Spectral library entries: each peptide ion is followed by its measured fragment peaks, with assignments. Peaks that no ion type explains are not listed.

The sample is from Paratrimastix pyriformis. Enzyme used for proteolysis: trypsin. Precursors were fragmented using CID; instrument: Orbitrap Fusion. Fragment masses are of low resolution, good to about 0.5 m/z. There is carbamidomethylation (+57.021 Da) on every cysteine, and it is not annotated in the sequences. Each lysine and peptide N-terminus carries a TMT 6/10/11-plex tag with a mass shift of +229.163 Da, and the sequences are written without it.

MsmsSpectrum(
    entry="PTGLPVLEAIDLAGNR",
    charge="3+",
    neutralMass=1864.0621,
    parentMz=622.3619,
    mz=np.array([289.16,346.24,417.23,418.23,454.48,518.98,530.33,554.36,598.30,599.42,610.71,645.23,646.26,668.58,725.21,741.36,758.33,759.34,760.94,789.23,794.51,795.68,907.61]),
    I=np.array([8,69,39,10,24,63,19,79,21,6,52,39,19,28,100,7,24,13,96,14,18,7,10]),
    ion=["y2","y3","y4","y4 isotope","b7++","b8++","y5","b9++","b4","b4 isotope","b10++","y6","y6 isotope","b11++","b12++","y7-NH3","y7","y7 isotope","b13++","b14++","b6","b6 isotope","b7"]
)
Match confidence: high

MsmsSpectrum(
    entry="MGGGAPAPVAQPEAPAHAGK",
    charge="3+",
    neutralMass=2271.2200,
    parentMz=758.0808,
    mz=np.array([321.32,386.27,405.32,433.37,434.79,440.83,504.35,519.85,553.83,603.27,609.12,641.39,653.37,712.33,771.39,809.50,810.70,835.52,880.56,884.99,920.47,967.62,1038.69,1106.88,1166.77,1167.80,1392.82,1463.89]),
    I=np.array([13,13,33,31,23,32,32,12,86,49,22,18,17,8,100,86,12,14,14,18,19,28,23,98,83,8,17,15]),
    ion=["y4++","b7++","y6++","y2","b8++","y7++","y3","b10++","y9++","b5","y10-H2O++","y4","y11++","y5","b7","y6","y6 isotope","y15++","y7","b17++","b18++","b9","b10","y9","b11","b11 isotope","b13","b14"]
)
Match confidence: high